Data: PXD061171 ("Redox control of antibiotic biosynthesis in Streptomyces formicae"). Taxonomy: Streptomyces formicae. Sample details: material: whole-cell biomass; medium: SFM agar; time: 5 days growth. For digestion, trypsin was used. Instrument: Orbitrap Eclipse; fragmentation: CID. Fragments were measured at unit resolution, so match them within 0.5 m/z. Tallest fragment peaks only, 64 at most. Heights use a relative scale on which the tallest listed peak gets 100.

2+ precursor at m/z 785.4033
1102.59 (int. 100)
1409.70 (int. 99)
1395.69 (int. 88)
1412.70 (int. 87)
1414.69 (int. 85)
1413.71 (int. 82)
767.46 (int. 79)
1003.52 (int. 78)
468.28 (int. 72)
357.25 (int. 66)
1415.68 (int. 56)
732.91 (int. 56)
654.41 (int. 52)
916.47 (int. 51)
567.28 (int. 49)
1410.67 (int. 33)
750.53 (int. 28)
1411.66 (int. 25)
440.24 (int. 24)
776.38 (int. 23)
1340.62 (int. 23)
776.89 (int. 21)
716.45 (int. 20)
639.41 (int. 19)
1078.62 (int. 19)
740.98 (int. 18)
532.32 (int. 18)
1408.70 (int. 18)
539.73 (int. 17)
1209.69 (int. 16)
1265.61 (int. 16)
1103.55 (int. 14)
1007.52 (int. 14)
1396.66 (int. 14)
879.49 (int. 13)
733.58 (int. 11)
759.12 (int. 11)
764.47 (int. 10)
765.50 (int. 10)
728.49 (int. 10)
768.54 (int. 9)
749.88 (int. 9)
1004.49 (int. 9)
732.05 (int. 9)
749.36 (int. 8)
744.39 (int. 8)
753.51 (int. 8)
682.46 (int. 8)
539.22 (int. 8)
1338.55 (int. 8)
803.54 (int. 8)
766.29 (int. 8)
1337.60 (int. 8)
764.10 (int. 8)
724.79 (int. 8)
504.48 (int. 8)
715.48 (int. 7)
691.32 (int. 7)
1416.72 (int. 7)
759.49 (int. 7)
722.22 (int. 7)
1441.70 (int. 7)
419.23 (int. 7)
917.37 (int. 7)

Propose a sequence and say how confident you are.
[TMTpro]-YVSPQQAMADR
Certainty: almost certain, 99%

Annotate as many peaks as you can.
1102.59 [y10+] | 1395.69 [b10+] | 1003.52 [y9+] | 468.28 [b1+] | 654.41 [b3+] | 916.47 [y8+] | 567.28 [b2+] | 440.24 [a1+] | 776.38 [precursor-H2O++] | 1078.62 [b7+] | 1209.69 [b8+] | 1103.55 [y10+ M+1] | 1007.52 [b6+] | 1396.66 [b10+ M+1] | 879.49 [b5+] | 733.58 [b4-H2O+] | 1004.49 [y9+ M+1] | 691.32 [y6+] | 917.37 [y8+ M+1]

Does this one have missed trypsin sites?
No missed cleavages.

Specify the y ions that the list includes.
y6, y8, y9 and y10.

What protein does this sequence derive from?
Proteasome subunit alpha (prcA, A0A291Q4N4), residues 6 to 16.

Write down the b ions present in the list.
b1, b2, b3, b5, b6, b7, b8 and b10.